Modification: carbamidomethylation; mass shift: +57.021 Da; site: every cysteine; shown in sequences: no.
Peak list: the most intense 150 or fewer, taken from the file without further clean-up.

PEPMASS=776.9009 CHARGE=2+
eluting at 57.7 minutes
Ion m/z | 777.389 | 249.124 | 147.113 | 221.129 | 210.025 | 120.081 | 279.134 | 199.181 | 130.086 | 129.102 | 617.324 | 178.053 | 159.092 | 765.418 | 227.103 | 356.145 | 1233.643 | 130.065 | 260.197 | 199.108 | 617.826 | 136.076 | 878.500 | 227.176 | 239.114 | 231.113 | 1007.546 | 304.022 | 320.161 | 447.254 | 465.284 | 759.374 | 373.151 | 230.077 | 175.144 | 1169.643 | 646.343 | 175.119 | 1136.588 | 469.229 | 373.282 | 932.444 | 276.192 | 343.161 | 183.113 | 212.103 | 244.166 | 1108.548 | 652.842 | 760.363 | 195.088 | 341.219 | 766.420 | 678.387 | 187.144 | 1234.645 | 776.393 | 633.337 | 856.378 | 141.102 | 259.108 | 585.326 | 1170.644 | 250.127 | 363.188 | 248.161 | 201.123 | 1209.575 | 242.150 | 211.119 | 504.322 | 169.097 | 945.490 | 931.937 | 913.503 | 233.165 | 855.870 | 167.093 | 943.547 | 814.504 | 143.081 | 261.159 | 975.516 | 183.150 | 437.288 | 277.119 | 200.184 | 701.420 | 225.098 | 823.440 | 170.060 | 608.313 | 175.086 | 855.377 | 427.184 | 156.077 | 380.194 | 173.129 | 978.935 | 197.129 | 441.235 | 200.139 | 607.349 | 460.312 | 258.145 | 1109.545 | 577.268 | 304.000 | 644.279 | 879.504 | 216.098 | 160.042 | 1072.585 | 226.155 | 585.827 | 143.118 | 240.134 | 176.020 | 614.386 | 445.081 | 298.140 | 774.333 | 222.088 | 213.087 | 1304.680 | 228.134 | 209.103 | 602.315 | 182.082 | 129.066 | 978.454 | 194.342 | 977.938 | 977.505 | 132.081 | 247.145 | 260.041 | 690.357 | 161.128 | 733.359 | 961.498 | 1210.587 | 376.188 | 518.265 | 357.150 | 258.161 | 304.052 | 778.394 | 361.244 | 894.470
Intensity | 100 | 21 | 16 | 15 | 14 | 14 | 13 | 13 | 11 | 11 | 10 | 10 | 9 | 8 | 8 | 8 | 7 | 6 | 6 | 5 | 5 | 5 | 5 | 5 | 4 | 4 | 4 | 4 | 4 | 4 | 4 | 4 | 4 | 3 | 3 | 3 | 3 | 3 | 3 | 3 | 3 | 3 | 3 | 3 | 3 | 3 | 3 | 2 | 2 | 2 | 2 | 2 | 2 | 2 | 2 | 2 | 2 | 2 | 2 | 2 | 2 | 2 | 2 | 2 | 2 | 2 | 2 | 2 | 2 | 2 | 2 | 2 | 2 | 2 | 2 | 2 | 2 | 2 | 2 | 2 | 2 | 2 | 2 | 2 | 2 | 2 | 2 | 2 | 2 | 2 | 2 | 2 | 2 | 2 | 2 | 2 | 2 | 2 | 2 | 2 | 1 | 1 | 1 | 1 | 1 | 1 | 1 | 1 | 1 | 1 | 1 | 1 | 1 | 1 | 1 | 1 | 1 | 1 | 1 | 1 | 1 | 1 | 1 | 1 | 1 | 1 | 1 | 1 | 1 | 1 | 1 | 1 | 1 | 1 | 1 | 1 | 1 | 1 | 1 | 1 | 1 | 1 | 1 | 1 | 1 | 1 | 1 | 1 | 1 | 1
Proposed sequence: TFAPEEISAM(ox)VLTK, probability 0.99
Molecular formula: C69H113N15O23S
Monoisotopic mass: 1551.7854 Da
Mass error: +1.2 ppm
Protein: Endoplasmic reticulum chaperone BiP (HSPA5, P11021)
Protein positions: 139-152
Species: Homo sapiens
Precursor neutral mass: 1551.787 Da
Fragment assignments: 120.08: imm. F, 129.10: y1-H2O, 130.09: y1-NH3, 147.11: y1, 221.13: a2, 231.11: b2-H2O, 248.16: y2, 249.12: b2, 250.13: b2 isotope, 298.14: int APE, 320.16: b3, 356.15: int PEE, 357.15: int PEE isotope, 361.24: y3, 427.18: int APEE, 460.31: y4, 469.23: int PEEI, 585.33: y11-CH4SO++, 585.83: y11-CH4SO++ isotope, 607.35: y5, 608.31: y11-H2O++, 614.39: y6-CH4SO, 617.32: y11++, 617.83: y11++ isotope, 652.84: y12++, 678.39: y6, 701.42: y7-CH4SO, 765.42: y7, 766.42: y7 isotope, 814.50: y8-CH4SO, 878.50: y8, 879.50: y8 isotope, 943.55: y9-CH4SO, 1007.55: y9, 1072.59: y10-CH4SO, 1136.59: y10, 1169.64: y11-CH4SO, 1170.64: y11-CH4SO isotope, 1233.64: y11, 1234.65: y11 isotope, 1304.68: y12

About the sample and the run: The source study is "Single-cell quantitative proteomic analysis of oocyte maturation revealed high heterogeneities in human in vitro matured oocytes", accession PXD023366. The biological material was derived from Homo sapiens. For digestion, trypsin was used. MS2 spectra: HCD, acquired on Q Exactive HF.